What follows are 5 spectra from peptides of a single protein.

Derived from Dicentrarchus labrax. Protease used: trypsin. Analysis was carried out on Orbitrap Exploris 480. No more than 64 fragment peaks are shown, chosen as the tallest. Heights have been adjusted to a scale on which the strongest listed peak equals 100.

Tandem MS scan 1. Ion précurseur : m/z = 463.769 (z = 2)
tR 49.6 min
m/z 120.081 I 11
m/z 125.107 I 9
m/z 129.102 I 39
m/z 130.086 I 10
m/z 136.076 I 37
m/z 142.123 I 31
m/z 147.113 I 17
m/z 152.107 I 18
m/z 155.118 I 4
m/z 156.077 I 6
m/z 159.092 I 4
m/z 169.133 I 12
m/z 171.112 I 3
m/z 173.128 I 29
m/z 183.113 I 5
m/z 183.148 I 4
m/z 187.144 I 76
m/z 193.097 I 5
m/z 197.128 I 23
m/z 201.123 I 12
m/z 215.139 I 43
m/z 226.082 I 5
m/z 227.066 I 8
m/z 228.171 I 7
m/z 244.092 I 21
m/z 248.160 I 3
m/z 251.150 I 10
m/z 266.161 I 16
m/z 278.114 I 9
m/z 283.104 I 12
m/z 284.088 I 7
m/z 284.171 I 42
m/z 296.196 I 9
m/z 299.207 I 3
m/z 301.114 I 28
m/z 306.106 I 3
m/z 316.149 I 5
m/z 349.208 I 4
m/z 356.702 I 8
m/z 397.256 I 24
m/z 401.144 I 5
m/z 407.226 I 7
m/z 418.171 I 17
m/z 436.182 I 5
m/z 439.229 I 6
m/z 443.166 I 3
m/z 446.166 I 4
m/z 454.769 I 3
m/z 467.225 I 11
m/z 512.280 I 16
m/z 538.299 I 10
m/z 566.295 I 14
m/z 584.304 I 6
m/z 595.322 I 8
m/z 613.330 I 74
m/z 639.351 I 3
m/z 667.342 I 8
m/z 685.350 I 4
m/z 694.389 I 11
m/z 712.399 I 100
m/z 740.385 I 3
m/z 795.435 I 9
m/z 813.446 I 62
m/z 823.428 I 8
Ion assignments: [(712.399, "y6"), (187.144, "a2"), (613.330, "y5"), (813.446, "y7"), (215.139, "b2"), (284.171, "y2"), (129.102, "y1-H2O"), (173.128, "internal TV-CO"), (397.256, "y3"), (197.128, "b2-H2O"), (147.113, "y1"), (512.280, "y4"), (266.161, "y2-H2O"), (201.123, "internal TV"), (694.389, "y6-H2O"), (467.225, "internal TDLH"), (130.086, "y1-NH3"), (251.150, "internal LH"), (296.196, "b3-H2O"), (795.435, "y7-H2O"), (595.322, "y5-H2O"), (356.702, "y6(2+)"), (407.226, "y7(2+)"), (183.113, "internal TV-H2O"), (316.149, "internal VTD")]
Peptide: LTVTDLHK
Chance of being right: 99%
Other contenders: nothing close

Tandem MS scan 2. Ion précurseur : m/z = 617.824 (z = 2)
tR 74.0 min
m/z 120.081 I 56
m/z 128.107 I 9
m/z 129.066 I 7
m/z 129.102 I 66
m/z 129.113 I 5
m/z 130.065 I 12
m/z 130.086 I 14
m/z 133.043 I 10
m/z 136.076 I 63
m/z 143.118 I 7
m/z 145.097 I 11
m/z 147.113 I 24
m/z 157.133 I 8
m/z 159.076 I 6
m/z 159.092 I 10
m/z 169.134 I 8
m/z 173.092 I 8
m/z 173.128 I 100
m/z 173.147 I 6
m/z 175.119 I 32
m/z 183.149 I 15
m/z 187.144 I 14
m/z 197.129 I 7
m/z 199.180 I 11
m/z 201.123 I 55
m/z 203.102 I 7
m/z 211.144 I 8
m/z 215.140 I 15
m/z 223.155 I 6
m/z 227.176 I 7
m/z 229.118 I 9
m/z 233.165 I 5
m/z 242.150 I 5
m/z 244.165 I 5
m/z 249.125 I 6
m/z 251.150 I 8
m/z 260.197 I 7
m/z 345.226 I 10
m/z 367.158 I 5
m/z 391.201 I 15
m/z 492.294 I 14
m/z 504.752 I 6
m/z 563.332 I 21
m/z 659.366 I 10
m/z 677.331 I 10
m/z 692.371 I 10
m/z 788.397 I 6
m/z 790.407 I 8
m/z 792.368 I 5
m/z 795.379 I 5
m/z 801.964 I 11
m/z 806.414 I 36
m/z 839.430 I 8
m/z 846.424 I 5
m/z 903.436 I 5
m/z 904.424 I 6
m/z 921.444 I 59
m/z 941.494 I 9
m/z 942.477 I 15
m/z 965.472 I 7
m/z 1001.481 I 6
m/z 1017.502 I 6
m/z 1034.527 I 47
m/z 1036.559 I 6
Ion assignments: [(173.128, "a2"), (921.444, "y8"), (120.081, "imm(F)"), (201.123, "b2"), (1034.527, "y9"), (806.414, "y7"), (175.119, "y1"), (563.332, "y5"), (492.294, "y4"), (199.180, "internal LL-CO"), (345.226, "y3"), (692.371, "y6"), (229.118, "internal LD"), (227.176, "internal LL"), (904.424, "y8-NH3"), (1017.502, "y9-NH3"), (788.397, "y7-H2O"), (903.436, "y8-H2O"), (129.113, "imm(R)")]
Peptide: SLLDNEAFGLR
Chance of being right: 99%
Other contenders: nothing close

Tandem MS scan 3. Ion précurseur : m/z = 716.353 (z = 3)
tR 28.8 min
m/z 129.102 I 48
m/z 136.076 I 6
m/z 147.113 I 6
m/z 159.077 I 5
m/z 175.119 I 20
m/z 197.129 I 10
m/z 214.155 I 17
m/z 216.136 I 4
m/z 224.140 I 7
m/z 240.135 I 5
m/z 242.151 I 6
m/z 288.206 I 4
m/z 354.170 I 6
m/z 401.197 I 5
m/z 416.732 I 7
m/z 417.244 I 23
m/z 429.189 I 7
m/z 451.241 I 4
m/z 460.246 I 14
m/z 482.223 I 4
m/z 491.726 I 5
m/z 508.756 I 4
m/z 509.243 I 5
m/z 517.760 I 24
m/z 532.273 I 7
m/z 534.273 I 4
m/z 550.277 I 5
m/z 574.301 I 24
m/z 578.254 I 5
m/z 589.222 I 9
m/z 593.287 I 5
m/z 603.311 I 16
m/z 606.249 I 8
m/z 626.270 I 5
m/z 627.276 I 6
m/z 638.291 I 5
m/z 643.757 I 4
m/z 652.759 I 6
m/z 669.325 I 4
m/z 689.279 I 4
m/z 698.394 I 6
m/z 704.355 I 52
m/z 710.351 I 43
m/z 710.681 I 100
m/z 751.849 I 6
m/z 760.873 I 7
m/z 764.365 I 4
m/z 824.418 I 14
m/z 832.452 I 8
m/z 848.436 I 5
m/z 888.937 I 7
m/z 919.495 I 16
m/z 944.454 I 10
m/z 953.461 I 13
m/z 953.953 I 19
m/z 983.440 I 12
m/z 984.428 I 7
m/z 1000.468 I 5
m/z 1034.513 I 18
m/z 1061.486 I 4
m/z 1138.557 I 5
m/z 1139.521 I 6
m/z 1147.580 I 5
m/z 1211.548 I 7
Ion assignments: [(710.681, "p-NH3(3+)"), (704.355, "y6"), (710.351, "p-H2O(3+)"), (517.760, "y9(2+)"), (574.301, "y10(2+)"), (417.244, "y3"), (175.119, "y1"), (1034.513, "y9"), (214.155, "a2"), (919.495, "y8"), (603.311, "y5"), (824.418, "y14(2+)"), (460.246, "y8(2+)"), (953.461, "y16(2+)"), (983.440, "b8-NH3"), (944.454, "y16-H2O(2+)"), (832.452, "y7"), (224.140, "b2-H2O"), (1211.548, "b10-NH3"), (416.732, "y7(2+)"), (532.273, "y4"), (888.937, "y15(2+)"), (242.151, "b2"), (751.849, "y13-NH3(2+)"), (354.170, "b3-NH3"), (1000.468, "b8"), (509.243, "y9-NH3(2+)"), (491.726, "b8-H2O(2+)"), (1147.580, "y10"), (216.136, "internal SK"), (764.365, "b13-NH3(2+)"), (482.223, "b4-H2O"), (451.241, "y8-H2O(2+)"), (508.756, "y9-H2O(2+)")]
Peptide: QLEEKQEDLN[Deamidated]SKTADIER
Chance of being right: 99%
Other contenders: nothing close

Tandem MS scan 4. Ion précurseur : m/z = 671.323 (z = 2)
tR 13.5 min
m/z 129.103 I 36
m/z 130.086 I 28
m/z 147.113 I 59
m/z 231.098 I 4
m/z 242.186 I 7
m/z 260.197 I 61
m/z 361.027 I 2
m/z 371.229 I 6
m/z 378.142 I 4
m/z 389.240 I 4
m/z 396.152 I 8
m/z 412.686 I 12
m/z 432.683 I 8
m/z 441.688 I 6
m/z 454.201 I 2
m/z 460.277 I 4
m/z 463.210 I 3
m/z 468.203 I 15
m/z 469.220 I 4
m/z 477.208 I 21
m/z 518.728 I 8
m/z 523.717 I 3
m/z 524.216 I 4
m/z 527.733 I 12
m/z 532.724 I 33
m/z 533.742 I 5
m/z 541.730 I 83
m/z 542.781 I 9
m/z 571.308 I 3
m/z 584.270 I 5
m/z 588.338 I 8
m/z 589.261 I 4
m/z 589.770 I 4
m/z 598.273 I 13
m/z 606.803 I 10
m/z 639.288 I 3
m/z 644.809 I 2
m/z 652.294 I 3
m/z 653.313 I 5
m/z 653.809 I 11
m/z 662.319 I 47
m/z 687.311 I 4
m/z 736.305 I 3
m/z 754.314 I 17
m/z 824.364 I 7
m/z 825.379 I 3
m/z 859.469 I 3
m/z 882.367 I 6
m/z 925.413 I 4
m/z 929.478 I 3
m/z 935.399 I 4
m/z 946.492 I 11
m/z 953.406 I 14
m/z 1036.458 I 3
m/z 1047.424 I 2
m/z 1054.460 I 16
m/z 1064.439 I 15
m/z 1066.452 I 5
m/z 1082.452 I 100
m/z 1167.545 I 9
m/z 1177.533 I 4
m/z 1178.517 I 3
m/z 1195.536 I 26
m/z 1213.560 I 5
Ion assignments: [(1082.452, "b9"), (541.730, "b9(2+)"), (260.197, "y2"), (147.113, "y1"), (662.319, "p-H2O(2+)"), (129.103, "y1-H2O"), (532.724, "b9-H2O(2+)"), (130.086, "y1-NH3"), (1195.536, "b10"), (477.208, "b8(2+)"), (754.314, "b6"), (1054.460, "a9"), (1064.439, "b9-H2O"), (468.203, "b8-H2O(2+)"), (953.406, "b8"), (598.273, "b10(2+)"), (946.492, "y8"), (606.803, "y10(2+)"), (1167.545, "a10"), (396.152, "b3"), (432.683, "b7-H2O(2+)"), (588.338, "y5"), (242.186, "y2-H2O"), (371.229, "y3-H2O"), (441.688, "b7(2+)"), (882.367, "b7"), (389.240, "y3"), (460.277, "y4"), (378.142, "b3-H2O"), (1177.533, "b10-H2O"), (925.413, "a8"), (231.098, "a2"), (935.399, "b8-H2O"), (589.261, "b10-H2O(2+)"), (571.308, "y5-NH3"), (1178.517, "b10-NH3"), (639.288, "b5"), (929.478, "y8-NH3"), (736.305, "b6-H2O"), (859.469, "y7")]
Peptide: EEHSRDQAEIK
Chance of being right: 99%
Other contenders: nothing close

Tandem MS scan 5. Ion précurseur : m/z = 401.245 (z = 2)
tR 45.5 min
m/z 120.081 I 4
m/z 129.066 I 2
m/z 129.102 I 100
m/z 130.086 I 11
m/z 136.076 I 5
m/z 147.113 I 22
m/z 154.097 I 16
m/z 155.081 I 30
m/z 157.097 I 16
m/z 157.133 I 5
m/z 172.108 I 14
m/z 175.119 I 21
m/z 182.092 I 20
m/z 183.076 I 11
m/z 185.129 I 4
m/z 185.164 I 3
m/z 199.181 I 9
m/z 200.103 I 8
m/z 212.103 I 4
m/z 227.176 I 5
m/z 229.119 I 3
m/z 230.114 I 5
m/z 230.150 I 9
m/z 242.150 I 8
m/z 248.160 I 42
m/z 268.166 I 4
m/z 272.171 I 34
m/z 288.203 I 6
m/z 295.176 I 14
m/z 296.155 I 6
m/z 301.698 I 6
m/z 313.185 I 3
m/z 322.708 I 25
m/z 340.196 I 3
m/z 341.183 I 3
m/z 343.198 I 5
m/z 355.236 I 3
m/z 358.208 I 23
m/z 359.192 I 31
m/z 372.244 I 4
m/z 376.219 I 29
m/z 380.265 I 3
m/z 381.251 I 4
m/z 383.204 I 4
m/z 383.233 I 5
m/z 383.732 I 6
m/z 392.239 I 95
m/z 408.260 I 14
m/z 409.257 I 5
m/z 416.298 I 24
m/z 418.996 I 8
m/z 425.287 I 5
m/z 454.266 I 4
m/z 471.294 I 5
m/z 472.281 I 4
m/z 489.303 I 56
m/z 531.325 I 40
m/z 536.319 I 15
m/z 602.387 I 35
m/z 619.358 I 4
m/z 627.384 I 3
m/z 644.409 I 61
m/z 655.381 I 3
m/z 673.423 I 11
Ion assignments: [(129.102, "y1-H2O"), (392.239, "p-H2O(2+)"), (489.303, "y4"), (248.160, "y2"), (602.387, "y5"), (359.192, "y3-NH3"), (376.219, "y3"), (358.208, "y3-H2O"), (147.113, "y1"), (182.092, "b2-H2O"), (536.319, "b5-H2O"), (172.108, "a2"), (295.176, "b3-H2O"), (408.260, "b4-H2O"), (673.423, "y6"), (130.086, "y1-NH3"), (183.076, "b2-NH3"), (199.181, "internal LL-CO"), (230.150, "y2-H2O"), (242.150, "internal LQ"), (200.103, "b2"), (301.698, "y5(2+)"), (230.114, "internal QT"), (157.133, "internal AL-CO"), (471.294, "y4-H2O"), (227.176, "internal LL"), (343.198, "internal LQT"), (185.129, "internal AL"), (212.103, "internal QT-H2O"), (472.281, "y4-NH3"), (627.384, "a6"), (313.185, "b3"), (355.236, "internal LLQ"), (655.381, "b6")]
Peptide: QALLQTK
Chance of being right: 99%
Other contenders: nothing close

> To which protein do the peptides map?
B30.2/SPRY domain-containing protein (si:ch211-14a17.10, A0A8P4GA14).